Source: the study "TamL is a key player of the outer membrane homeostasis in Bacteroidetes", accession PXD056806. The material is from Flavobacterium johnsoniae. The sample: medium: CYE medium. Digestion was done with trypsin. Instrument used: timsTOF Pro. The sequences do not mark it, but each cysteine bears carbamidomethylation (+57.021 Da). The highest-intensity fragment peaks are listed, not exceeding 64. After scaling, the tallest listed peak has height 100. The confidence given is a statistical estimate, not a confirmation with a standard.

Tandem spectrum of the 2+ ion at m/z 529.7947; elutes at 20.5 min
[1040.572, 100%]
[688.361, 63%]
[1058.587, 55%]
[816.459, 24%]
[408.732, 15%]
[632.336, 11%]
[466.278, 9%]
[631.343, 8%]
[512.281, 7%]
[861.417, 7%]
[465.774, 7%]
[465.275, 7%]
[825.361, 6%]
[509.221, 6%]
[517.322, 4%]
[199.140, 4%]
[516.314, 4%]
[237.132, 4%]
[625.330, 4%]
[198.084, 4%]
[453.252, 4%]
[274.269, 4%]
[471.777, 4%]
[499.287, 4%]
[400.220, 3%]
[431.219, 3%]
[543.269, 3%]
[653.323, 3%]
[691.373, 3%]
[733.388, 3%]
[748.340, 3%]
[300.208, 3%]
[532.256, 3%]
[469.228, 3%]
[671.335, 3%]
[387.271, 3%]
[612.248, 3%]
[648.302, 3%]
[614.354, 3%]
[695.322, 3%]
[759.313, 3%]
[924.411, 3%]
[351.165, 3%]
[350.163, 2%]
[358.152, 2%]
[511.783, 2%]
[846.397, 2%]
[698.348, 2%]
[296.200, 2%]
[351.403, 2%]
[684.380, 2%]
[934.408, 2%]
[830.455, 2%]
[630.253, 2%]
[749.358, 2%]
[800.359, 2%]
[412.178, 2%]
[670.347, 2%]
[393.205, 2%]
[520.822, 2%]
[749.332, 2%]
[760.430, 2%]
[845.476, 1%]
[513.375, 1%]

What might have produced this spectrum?
ELKGDELVR
Match confidence: firm

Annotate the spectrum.
387.271,y3+
516.314,y4+
631.343,y5+
688.361,y6+
816.459,y7+
408.732,y7++
465.275,y8++
393.205,b7++
499.287,y4-NH3+
670.347,y6-H2O+
671.335,y6-NH3+
400.220,y7-NH3++
1058.587,precursor+
465.774,y8++ isotope

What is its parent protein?
TonB-linked outer membrane protein, SusC/RagA family (SAMN05444388_10228, A0A1M5IBV6), residues 123 to 131.

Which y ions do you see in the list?
y3, y4, y5, y6, y7 and y8.

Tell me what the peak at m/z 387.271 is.
The ion observed at m/z 387.271 is y3+. It represents the last 3 residues (LVR), charge 1+.

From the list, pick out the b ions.
b7.